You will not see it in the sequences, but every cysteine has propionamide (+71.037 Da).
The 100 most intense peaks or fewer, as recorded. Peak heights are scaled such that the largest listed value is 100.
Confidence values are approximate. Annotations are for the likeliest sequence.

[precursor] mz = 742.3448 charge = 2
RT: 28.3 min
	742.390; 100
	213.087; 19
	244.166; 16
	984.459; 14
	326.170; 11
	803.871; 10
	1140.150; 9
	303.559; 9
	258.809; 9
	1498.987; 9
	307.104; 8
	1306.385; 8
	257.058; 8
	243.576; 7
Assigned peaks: b2 = 213.087, y2 = 244.166, b3 = 326.170, y9 = 984.459
ID: PDLCAQDNPTNPK - 0.75; else none of these - 0.25

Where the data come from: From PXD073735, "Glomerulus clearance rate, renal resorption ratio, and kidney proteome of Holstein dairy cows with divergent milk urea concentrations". The sample was prepared from Bos taurus. The sample: strain: German Holstein; material: kidney cortex and medulla; medium: total mixed ration, 15% crude protein. The digestion used trypsin. Instrument | Q Exactive HF.